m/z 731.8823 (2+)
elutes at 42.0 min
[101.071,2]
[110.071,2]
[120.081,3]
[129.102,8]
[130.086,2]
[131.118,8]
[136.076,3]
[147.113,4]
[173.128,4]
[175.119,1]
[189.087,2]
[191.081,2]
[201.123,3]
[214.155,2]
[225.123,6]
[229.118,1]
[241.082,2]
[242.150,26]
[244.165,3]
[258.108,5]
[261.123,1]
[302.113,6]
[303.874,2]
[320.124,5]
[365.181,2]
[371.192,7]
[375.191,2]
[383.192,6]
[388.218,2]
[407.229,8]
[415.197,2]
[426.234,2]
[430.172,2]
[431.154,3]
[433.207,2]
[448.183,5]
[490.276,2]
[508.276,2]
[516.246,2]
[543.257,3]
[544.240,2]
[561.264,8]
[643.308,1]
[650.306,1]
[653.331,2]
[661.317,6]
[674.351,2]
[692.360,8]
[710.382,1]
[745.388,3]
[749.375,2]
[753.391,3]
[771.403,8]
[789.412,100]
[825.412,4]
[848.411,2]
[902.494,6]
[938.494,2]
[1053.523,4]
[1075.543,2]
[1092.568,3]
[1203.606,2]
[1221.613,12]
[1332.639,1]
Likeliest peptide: IQEW[Trp->Kynurenin]IPPSTPYK
Confidence: 90%
Mass error: -0.2 ppm | Matched intensity: 78% | Bond coverage: 8 of 11 | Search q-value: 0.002 | Source protein: NADH dehydrogenase [ubiquinone] 1 alpha subcomplex subunit 12 (NDUFA12, Q9UI09) | Protein positions: 134-145 | Species: Homo sapiens | Order taken from the database: I1-Q2, P7-S8, P10-Y11
Identified fragments: 147.113 = y1, 407.229 = y3, 508.276 = y4, 692.360 = y6, 789.412 = y7, 902.494 = y8, 1092.568 = y9, 1221.613 = y10, 242.150 = b2, 371.192 = b3, 561.264 = b4, 674.351 = b5, 771.403 = b6, 129.102 = y1-H2O, 130.086 = y1-NH3, 1075.543 = y9-NH3, 1203.606 = y10-H2O, 1332.639 = y11-NH3, 225.123 = b2-NH3, 543.257 = b4-H2O, 544.240 = b4-NH3, 753.391 = b6-H2O, 214.155 = a2, 189.087 = int ST, 258.108 = int QE, 261.123 = int PY, 302.113 = int EW[Trp->Kynurenin]-H2O, 320.124 = int EW[Trp->Kynurenin], 383.192 = int PPST, 415.197 = int EW[Trp->Kynurenin]I-H2O, 430.172 = int QEW[Trp->Kynurenin]-H2O, 433.207 = int EW[Trp->Kynurenin]I, 448.183 = int QEW[Trp->Kynurenin], 643.308 = int PPSTPY, 101.071 = imm(Q), 136.076 = imm(Y)

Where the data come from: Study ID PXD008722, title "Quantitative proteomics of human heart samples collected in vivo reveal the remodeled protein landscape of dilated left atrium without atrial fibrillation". Organism: Homo sapiens. Conditions of this sample: material: right atrium biopsy; clinical group: mitral valve regurgitation; fraction: 1. Protein digestion was performed with trypsin. The fragmentation method was HCD, and the measurements were made on Q Exactive.